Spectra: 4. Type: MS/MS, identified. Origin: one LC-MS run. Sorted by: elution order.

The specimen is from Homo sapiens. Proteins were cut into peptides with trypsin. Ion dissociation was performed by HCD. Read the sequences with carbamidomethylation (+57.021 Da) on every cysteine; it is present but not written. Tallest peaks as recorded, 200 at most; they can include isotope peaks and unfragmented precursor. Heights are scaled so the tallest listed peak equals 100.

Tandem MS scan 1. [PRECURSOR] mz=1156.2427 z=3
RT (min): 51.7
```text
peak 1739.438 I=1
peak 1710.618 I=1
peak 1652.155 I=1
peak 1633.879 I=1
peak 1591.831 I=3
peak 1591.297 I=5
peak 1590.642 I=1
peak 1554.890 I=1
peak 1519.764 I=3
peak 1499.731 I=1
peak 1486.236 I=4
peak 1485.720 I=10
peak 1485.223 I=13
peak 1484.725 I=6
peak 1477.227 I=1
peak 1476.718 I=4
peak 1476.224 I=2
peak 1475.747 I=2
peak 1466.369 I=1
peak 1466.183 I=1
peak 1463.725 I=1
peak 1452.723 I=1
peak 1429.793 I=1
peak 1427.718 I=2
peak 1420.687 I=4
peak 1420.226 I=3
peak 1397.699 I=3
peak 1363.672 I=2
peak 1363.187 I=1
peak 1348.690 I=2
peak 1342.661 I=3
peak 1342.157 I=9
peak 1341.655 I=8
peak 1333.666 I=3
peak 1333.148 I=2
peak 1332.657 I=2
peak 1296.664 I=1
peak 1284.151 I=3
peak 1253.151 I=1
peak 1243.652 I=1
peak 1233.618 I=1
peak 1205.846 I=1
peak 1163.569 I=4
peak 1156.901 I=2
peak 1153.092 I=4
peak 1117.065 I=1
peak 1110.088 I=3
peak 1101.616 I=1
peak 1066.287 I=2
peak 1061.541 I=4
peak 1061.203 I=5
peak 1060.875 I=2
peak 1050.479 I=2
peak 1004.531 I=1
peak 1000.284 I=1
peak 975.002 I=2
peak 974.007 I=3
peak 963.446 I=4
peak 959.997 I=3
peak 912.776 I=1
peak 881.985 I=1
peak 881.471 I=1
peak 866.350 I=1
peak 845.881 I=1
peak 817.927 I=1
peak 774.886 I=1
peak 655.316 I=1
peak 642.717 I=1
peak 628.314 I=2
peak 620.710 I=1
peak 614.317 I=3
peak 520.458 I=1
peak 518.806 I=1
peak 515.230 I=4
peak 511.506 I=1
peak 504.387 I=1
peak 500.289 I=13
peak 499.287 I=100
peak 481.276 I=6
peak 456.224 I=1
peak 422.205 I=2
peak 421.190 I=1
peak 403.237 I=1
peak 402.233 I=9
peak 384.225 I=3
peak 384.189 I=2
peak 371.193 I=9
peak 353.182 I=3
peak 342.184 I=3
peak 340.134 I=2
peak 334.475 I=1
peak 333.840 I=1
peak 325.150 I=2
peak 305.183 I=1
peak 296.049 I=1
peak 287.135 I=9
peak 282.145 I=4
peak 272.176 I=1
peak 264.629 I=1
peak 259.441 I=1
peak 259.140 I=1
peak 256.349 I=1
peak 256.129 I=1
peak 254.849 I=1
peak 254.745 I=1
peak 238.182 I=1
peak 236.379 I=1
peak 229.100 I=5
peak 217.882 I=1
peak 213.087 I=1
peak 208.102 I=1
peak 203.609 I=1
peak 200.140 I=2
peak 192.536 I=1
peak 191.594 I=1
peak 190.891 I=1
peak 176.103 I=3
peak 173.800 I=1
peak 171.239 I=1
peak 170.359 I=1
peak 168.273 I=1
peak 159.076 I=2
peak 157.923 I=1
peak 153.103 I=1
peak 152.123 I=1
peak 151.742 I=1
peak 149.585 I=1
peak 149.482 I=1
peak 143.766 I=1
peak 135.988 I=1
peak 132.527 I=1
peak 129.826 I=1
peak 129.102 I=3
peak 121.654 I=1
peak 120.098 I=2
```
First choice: TGQPMINLYTDRETGKLKGEATVSFDDPPSAK
Certainty: fairly high
Could also be: none
Chemical formula: C150H240N40O52S
Calculated mass: 3465.7086 Da
Protein's organism: Homo sapiens
Assigned peaks: 129.102 [y1-H2O]; 159.076 [b2]; 200.140 [y2-H2O]; 213.087 [internal DP]; 229.100 [internal PM]; 256.129 [internal PSA]; 259.140 [a3]; 282.145 [internal PPS]; 287.135 [b3]; 305.183 [y3]; 342.184 [internal PMI]; 353.182 [internal PPSA]; 384.189 [b4]; 384.225 [y4-H2O]; 402.233 [y4]; 403.237 [y4 isotope]; 481.276 [y5-H2O]; 499.287 [y5]; 500.289 [y5 isotope]; 515.230 [b5]; 614.317 [y6]; 628.314 [b6]; 774.886 [y15++]; 959.997 [b17++]; 963.446 [y9]; 1060.875 [y29+++]; 1061.203 [y29+++ isotope]; 1061.541 [y29+++ 2nd isotope]; 1117.065 [b20++]; 1163.569 [y11]; 1243.652 [b23-H2O++]; 1363.187 [y25++]; 1420.226 [y26++]; 1420.687 [y14]; 1475.747 [b27-H2O++]; 1476.224 [b27-NH3++]; 1476.718 [b27-NH3++ isotope]; 1477.227 [b27-NH3++ 2nd isotope]; 1484.725 [b27++]; 1485.223 [b27++ isotope]; 1485.720 [b27++ 2nd isotope]

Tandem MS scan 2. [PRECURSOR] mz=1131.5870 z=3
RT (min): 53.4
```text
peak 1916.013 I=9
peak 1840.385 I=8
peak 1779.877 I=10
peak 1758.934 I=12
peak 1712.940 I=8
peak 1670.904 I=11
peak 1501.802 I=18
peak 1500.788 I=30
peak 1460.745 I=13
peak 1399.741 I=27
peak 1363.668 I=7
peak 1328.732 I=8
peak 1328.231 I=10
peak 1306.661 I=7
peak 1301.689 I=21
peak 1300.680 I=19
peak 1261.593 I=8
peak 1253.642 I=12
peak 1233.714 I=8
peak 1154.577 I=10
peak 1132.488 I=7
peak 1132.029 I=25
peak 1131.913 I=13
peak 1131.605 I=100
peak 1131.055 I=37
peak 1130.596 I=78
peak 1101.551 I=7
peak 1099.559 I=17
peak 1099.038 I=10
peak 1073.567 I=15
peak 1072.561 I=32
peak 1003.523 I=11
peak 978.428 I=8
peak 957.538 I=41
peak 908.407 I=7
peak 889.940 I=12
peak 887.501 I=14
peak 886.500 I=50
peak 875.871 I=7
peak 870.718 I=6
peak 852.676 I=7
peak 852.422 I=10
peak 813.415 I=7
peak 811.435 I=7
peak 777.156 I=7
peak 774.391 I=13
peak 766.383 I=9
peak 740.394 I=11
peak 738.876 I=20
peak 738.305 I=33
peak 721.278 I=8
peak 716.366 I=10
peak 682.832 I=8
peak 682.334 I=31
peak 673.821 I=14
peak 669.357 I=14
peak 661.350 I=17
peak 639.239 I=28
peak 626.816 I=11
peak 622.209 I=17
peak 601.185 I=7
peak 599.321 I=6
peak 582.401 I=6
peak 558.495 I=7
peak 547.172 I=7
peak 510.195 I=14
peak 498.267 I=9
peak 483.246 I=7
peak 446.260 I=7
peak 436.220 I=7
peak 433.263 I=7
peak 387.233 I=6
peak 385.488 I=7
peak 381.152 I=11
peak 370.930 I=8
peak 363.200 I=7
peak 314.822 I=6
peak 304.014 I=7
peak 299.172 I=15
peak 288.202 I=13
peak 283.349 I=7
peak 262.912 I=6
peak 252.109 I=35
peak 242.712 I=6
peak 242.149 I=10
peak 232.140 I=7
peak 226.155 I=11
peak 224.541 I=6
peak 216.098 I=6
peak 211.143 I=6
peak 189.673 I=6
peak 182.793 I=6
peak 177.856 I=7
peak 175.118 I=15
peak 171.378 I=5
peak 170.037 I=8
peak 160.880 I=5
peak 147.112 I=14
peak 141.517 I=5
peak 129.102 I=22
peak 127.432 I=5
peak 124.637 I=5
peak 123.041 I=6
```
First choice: NHEEEVKGLQAQIASSGLTVEVDAPKSQDLAK selected as M+1
Certainty: fairly high
Could also be: none
Chemical formula: C144H239N41O53
Calculated mass: 3390.7267 Da
Protein's organism: Homo sapiens
Assigned peaks: 129.102 [y1-H2O]; 147.112 [y1]; 216.098 [internal SQ]; 226.155 [internal PK]; 242.149 [internal LQ]; 252.109 [b2]; 299.172 [internal GLQ]; 381.152 [b3]; 446.260 [y4]; 510.195 [b4]; 622.209 [b5-NH3]; 639.239 [b5]; 661.350 [y6]; 669.357 [internal PKSQDL]; 673.821 [b12-NH3++]; 682.334 [b12++]; 682.832 [b12++ isotope]; 721.278 [b6-NH3]; 738.305 [b6]; 738.876 [b13++]; 774.391 [b14++]; 852.422 [b16-H2O++]; 886.500 [y8]; 887.501 [y8 isotope]; 889.940 [b17++]; 957.538 [y9]; 1072.561 [y10]; 1073.567 [y10 isotope]; 1253.642 [b24++]; 1300.680 [y12]; 1301.689 [y12 isotope]; 1363.668 [b12]; 1399.741 [y13]; 1500.788 [y14]; 1501.802 [y14 isotope]; 1670.904 [y16]; 1916.013 [y19]

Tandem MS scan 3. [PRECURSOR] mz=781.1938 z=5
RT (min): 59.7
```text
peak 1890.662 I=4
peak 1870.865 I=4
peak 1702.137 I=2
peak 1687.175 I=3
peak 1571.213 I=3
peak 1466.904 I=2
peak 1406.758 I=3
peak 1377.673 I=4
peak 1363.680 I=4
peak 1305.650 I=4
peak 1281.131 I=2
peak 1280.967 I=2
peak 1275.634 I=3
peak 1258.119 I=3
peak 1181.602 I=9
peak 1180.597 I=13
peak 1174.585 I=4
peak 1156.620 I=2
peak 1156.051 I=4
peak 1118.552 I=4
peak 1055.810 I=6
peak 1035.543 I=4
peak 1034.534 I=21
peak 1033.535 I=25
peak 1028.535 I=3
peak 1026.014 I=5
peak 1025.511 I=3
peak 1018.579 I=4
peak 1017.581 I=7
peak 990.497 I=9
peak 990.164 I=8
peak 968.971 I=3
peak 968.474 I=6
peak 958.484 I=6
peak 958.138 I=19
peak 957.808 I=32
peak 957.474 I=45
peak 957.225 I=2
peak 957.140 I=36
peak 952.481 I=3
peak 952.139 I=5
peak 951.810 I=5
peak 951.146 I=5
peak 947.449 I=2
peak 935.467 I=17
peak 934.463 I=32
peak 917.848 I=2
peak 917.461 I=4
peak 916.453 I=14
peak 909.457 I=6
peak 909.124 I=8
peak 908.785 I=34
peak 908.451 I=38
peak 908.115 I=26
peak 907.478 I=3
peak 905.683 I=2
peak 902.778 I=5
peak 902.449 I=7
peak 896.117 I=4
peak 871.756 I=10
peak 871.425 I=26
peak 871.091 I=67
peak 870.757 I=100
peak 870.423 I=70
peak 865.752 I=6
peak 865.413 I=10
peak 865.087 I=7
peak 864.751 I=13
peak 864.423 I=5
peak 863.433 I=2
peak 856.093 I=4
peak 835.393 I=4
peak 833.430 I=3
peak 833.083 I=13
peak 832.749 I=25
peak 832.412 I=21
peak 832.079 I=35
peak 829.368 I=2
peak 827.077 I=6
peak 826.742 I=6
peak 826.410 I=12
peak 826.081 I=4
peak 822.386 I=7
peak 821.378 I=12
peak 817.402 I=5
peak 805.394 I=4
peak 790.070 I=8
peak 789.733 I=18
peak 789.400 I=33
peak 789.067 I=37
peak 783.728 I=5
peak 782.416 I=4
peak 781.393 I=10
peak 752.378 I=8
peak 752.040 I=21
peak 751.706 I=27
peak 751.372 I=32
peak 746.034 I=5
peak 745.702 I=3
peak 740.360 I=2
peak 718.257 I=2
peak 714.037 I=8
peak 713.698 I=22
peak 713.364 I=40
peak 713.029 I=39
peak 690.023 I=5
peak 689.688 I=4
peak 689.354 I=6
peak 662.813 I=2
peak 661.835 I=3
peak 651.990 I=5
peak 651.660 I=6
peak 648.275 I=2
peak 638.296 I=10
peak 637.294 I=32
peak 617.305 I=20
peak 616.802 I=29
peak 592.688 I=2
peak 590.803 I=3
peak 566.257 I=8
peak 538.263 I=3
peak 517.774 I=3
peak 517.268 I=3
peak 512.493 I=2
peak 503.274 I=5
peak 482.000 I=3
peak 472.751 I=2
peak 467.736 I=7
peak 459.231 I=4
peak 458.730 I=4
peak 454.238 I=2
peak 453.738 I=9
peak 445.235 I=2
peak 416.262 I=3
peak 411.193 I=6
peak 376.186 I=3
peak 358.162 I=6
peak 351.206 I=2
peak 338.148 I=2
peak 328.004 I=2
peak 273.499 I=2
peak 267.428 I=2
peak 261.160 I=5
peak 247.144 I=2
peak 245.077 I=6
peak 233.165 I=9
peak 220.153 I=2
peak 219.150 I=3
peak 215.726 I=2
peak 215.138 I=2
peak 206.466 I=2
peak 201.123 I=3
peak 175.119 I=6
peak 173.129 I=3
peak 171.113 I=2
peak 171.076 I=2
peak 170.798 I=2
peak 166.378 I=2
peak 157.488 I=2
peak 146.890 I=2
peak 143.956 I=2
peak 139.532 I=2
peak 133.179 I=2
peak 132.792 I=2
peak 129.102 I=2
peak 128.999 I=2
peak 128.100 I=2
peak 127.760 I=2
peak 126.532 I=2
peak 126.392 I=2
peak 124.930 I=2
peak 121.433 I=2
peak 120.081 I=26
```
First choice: VAEEHAPSIVFIDEIDAIGTKRYDSNSGGEREIQR
Certainty: fairly high
Could also be: none
Chemical formula: C167H265N49O59
Calculated mass: 3900.9242 Da
Protein's organism: Homo sapiens
Assigned peaks: 120.081 [imm(F)]; 171.113 [b2]; 173.129 [internal SI-CO]; 175.119 [y1]; 201.123 [internal SI]; 219.150 [internal VF-CO]; 233.165 [internal FI-CO]; 245.077 [internal DE]; 247.144 [internal VF]; 261.160 [internal FI]; 338.148 [internal EHA]; 351.206 [y5++]; 358.162 [internal IDE]; 376.186 [internal FID]; 411.193 [b8++]; 416.262 [y3]; 458.730 [b9-H2O++]; 459.231 [b9-H2O++ isotope]; 467.736 [b9++]; 472.751 [y8++]; 517.268 [b10++]; 517.774 [b10++ isotope]; 538.263 [a5]; 566.257 [b5]; 590.803 [b11++]; 616.802 [y11++]; 617.305 [y11++ isotope]; 637.294 [b6]; 638.296 [b6 isotope]; 651.660 [y17+++]; 651.990 [y17+++ isotope]; 689.354 [y18+++]; 689.688 [y18+++ isotope]; 690.023 [y18+++ 2nd isotope]; 713.029 [y19+++]; 713.364 [y19+++ isotope]; 713.698 [y19+++ 2nd isotope]; 714.037 [y19+++ 3rd isotope]; 751.372 [y20+++]; 751.706 [y20+++ isotope]; 752.040 [y20+++ 2nd isotope]; 752.378 [y20+++ 3rd isotope]; 789.067 [y21+++]; 789.400 [y21+++ isotope]; 789.733 [y21+++ 2nd isotope]; 790.070 [y21+++ 3rd isotope]; 821.378 [b8]; 822.386 [b8 isotope]; 832.079 [y22+++]; 832.412 [y22+++ isotope]; 832.749 [y22+++ 2nd isotope]; 833.083 [y22+++ 3rd isotope]; 870.423 [y23+++]; 870.757 [y23+++ isotope]; 871.091 [y23+++ 2nd isotope]; 871.425 [y23+++ 3rd isotope]; 908.115 [y24+++]; 908.451 [y24+++ isotope]; 908.785 [y24+++ 2nd isotope]; 909.124 [y24+++ 3rd isotope]; 916.453 [b9-H2O]; 917.461 [b9-H2O isotope]; 934.463 [b9]; 935.467 [b9 isotope]; 957.140 [y25+++]; 957.474 [y25+++ isotope]; 957.808 [y25+++ 2nd isotope]; 958.138 [y25+++ 3rd isotope]; 968.474 [y17-NH3++]; 968.971 [y17-NH3++ isotope]; 990.164 [y26+++]; 990.497 [y26+++ isotope]; 1033.535 [b10]; 1034.534 [b10 isotope]; 1035.543 [b10 2nd isotope]; 1174.585 [y21-NH3++]; 1180.597 [b11]; 1181.602 [b11 isotope]

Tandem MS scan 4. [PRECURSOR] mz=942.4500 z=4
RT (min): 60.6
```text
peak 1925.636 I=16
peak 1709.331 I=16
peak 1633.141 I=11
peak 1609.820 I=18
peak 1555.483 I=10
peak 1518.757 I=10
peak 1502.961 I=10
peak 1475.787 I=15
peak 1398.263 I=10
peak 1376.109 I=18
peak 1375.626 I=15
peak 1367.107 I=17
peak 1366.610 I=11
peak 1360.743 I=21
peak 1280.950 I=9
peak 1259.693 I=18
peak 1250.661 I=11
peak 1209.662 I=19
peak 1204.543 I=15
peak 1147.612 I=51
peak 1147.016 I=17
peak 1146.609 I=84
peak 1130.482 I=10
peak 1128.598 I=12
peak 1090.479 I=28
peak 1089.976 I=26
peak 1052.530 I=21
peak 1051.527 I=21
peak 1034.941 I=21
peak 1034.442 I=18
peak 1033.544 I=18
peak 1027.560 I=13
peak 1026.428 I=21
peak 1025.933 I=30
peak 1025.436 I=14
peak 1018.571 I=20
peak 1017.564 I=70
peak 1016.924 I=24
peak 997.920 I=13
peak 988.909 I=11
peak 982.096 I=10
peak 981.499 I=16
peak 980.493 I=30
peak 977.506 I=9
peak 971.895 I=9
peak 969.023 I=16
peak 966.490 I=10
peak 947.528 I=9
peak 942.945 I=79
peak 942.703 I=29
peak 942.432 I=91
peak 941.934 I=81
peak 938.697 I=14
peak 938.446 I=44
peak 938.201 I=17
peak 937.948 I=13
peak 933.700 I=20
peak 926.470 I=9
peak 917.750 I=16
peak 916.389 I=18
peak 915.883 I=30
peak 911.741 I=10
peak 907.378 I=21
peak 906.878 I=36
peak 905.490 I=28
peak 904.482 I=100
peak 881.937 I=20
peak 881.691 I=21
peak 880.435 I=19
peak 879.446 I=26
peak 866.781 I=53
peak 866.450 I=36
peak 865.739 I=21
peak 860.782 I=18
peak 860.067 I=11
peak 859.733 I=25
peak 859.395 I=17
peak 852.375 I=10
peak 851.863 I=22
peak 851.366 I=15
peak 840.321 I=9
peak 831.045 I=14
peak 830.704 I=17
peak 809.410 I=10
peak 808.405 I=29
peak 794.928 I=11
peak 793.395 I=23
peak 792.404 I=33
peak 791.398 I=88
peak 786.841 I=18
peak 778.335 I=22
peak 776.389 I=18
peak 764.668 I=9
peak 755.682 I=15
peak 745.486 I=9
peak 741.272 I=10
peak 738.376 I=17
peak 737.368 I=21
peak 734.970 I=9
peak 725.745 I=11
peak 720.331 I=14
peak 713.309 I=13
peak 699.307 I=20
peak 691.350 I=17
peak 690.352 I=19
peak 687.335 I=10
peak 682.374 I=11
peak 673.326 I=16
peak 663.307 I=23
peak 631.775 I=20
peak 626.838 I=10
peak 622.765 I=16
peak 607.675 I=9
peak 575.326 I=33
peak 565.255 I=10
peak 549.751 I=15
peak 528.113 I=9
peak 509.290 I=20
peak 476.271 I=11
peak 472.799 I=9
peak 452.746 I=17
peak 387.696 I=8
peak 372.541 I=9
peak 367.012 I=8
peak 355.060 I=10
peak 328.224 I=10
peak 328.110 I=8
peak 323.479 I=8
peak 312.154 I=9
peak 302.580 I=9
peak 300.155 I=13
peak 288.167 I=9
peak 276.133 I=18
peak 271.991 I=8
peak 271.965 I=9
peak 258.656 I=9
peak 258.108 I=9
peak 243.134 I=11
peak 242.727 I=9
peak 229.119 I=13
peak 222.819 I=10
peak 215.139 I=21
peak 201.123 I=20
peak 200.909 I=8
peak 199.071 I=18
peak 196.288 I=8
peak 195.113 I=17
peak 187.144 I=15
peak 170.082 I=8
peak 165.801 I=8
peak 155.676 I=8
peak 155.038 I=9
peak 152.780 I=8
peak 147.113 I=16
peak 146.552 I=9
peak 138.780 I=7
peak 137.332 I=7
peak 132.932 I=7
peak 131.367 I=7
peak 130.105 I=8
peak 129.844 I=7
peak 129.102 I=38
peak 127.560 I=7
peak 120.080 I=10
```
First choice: EDTEEHHLRDYFEEYGKIDTIEIITDRQSGK
Certainty: high
Could also be: none
Chemical formula: C163H248N44O59
Calculated mass: 3765.7758 Da
Protein's organism: Homo sapiens
Assigned peaks: 120.080 [imm(F)]; 129.102 [y1-H2O]; 130.105 [y1-H2O isotope]; 147.113 [y1]; 187.144 [internal TI-CO]; 201.123 [internal ID-CO]; 215.139 [internal TI]; 229.119 [internal ID]; 243.134 [internal IE]; 288.167 [y5++]; 328.110 [b3-H2O]; 328.224 [internal IIT]; 387.696 [y7-NH3++]; 452.746 [y8++]; 509.290 [y9++]; 565.255 [b9-H2O++]; 575.326 [y5]; 622.765 [b10-H2O++]; 631.775 [b10++]; 673.326 [y6-NH3]; 690.352 [y6]; 691.350 [y6 isotope]; 713.309 [b11++]; 741.272 [b6]; 764.668 [b18+++]; 778.335 [b12-NH3++]; 786.841 [b12++]; 791.398 [y7]; 792.404 [y7 isotope]; 794.928 [y14++]; 851.366 [b13++]; 851.863 [b13++ isotope]; 904.482 [y8]; 905.490 [y8 isotope]; 906.878 [b14-H2O++]; 907.378 [b14-H2O++ isotope]; 915.883 [b14++]; 916.389 [b14++ isotope]; 937.948 [parent-H2O++++]; 938.201 [parent-NH3++++]; 938.446 [parent-NH3++++ isotope]; 938.697 [parent-NH3++++ 2nd isotope]; 969.023 [y17++]; 988.909 [b15-NH3++]; 1016.924 [b16-H2O++]; 1017.564 [y9]; 1018.571 [y9 isotope]; 1025.933 [b16++]; 1026.428 [b16++ isotope]; 1033.544 [y18++]; 1089.976 [b17++]; 1090.479 [b17++ isotope]; 1128.598 [y10-H2O]; 1130.482 [b9-NH3]; 1146.609 [y10]; 1147.612 [y10 isotope]; 1259.693 [y11]; 1360.743 [y12]; 1366.610 [b22-H2O++]; 1367.107 [b22-H2O++ isotope]; 1375.626 [b22++]; 1475.787 [y13]